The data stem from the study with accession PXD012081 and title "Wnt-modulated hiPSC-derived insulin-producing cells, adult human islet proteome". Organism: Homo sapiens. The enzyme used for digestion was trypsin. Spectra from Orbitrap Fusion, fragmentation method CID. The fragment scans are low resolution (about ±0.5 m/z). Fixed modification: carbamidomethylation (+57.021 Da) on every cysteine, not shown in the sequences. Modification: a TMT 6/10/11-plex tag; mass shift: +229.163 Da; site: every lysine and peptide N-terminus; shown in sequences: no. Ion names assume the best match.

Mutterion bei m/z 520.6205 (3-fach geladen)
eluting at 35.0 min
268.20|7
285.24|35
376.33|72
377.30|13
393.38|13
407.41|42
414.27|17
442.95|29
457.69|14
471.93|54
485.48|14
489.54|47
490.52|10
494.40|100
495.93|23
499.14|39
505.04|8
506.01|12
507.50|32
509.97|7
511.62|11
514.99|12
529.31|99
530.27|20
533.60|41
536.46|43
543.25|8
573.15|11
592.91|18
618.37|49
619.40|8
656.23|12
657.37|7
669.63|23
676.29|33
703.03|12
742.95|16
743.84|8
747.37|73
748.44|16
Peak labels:
376.33  y1
489.54  y2
618.37  y3
747.37  y4
442.95  y5++
414.27  b2
529.31  b3
676.29  b4
407.41  b5++
471.93  b6++
536.46  b7++
592.91  b8++
377.30  y1 isotope
490.52  y2 isotope
530.27  b3 isotope
619.40  y3 isotope
748.44  y4 isotope
Candidates: {"SPDFHEEIK": "confident, 99%"}
Monoisotopic mass: 1558.8397 Da; Precursor mass error: -0.0 ppm; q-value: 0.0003; Protein match: Dedicator of cytokinesis protein 7 (DOCK7, Q96N67); Protein's organism: Homo sapiens